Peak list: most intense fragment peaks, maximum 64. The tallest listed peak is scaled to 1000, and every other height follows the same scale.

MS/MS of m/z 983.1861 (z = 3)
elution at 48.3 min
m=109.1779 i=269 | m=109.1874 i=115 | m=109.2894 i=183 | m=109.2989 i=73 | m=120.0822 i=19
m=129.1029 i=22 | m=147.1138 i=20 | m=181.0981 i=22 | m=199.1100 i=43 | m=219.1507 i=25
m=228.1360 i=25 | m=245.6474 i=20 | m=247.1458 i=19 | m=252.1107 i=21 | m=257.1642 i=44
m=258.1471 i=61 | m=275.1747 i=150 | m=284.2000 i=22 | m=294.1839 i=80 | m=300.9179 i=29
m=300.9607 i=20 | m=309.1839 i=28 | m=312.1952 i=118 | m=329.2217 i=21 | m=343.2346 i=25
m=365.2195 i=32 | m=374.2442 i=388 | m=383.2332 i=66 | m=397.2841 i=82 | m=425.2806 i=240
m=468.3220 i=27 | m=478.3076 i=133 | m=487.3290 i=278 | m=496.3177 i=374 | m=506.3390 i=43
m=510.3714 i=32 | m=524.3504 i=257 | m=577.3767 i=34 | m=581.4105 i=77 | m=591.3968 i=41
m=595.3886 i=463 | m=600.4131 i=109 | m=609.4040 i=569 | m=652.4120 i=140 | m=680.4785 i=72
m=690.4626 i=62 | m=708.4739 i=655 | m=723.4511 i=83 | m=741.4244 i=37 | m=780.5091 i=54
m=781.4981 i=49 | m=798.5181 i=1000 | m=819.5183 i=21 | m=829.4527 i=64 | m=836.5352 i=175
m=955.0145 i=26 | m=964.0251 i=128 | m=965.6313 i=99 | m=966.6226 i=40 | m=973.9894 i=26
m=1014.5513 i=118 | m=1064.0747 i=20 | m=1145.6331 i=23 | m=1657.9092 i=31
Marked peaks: 147.1138 is y1 +K | 343.2346 is y3 +PV | 741.4244 is y7 | 1145.6331 is y10 +FEK | 1657.9092 is y15 | 829.4527 is y15 2+ | 964.0251 is y18 2+ +PAT | 1014.5513 is y19 2+ +T | 1064.0747 is y20 2+ +V | 247.1458 is b2 +VF | 129.1029 is y1-H2O | 955.0145 is y18-H2O 2+ | 219.1507 is a2 | 120.0822 is F immonium
Plausible peptides:
1) VFGTTSNNVTPATPNTSIFEKPATEPVK (fairly confident)
Molecular formula: C131H207N33O44; Theoretical neutral mass: 2946.4975 Da; Mass error: +13.2 ppm; Matched intensity: 8%; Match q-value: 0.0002; Measured neutral mass: 2946.536 Da; Order taken from the database: V1-F2, G3-N8, P11-T13, P14-I18, F19-K21, P22-E25, P26-V27

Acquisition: Recorded for this sample: material: bacterial cells; medium: meat simulation medium; time: exponential growth phase. Enzyme used for proteolysis: trypsin. How were the spectra acquired? On Q Exactive HF-X, using HCD.